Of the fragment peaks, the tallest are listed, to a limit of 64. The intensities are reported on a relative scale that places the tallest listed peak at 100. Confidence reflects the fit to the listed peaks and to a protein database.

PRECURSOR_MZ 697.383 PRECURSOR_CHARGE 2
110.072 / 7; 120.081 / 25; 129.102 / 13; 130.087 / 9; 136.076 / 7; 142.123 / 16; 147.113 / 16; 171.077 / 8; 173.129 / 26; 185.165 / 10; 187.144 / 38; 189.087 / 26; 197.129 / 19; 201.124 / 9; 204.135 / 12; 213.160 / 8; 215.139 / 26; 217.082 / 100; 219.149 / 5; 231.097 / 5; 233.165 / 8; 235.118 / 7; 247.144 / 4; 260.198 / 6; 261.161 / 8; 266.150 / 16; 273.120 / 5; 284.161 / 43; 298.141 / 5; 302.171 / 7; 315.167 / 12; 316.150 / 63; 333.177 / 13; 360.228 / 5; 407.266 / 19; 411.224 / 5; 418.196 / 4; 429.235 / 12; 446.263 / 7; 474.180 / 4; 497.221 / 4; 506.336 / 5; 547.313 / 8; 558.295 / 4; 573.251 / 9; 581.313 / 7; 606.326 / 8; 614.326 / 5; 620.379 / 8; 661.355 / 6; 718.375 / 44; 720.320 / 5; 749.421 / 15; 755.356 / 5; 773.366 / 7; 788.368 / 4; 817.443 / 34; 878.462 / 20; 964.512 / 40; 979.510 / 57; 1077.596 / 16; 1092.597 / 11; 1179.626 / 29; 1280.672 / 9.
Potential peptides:
  ITSITEENVFIK [0.99]
Modifications: none; Chemical formula: C63H104N14O21; Monoisotopic mass: 1392.7500 Da
Ions assigned:
147.113: y1
260.198: y2
407.266: y3
506.336: y4
620.379: y5
749.421: y6
878.462: y7
979.510: y8
1092.597: y9
1179.626: y10
1280.672: y11
215.139: b2
302.171: b3
129.102: y1-H2O
130.087: y1-NH3
581.313: y10-H2O++
197.129: b2-H2O
284.161: b3-H2O
187.144: a2
360.228: int(VFI)
474.180: int(TEEN)
120.081: immonium F

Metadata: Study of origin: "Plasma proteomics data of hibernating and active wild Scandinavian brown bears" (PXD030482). The origin of the sample is Ursus arctos arctos. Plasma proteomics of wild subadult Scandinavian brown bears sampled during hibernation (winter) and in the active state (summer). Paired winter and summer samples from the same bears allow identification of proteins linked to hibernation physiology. Experimental condition: material: blood plasma (EDTA); extract: 50K MWCO filter permeate. Protease for the digest: trypsin. Tandem mass spectra were obtained on Q Exactive HF by means of HCD fragmentation.